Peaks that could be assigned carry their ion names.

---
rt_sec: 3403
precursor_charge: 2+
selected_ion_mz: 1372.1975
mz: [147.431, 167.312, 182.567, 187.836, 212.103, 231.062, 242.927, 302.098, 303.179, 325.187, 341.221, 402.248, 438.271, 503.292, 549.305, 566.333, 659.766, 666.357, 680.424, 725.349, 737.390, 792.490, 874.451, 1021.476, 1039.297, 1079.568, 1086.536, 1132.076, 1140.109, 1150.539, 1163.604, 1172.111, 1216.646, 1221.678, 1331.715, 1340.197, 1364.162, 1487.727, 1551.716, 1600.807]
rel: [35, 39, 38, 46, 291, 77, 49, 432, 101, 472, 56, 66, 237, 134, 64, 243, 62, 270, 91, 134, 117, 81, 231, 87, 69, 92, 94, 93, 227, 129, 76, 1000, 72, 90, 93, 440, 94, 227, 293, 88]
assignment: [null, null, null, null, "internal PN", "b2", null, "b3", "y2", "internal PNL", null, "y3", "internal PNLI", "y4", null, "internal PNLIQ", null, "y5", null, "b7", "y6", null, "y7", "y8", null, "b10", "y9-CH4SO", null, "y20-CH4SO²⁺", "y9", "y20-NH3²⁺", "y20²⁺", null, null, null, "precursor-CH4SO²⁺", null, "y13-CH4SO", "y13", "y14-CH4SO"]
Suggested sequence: DDAVPNLIQLITNSVEM(ox)HAYTVQR, probability 90%
PTMs: oxidation on M17 | Formula: C118H191N33O40S | Monoisotopic mass: 2742.3647 Da | Backbone bonds with an ion: 14 of 23 | Protein: AP-1 complex subunit gamma-1 (AP1G1, O43747) | Stretches of unproven order: P5-L7, I8-L10, T12-V15, Q23-R24

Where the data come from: The sample material stems from Homo sapiens. Digestion enzyme: trypsin. Peptide fragmentation: HCD.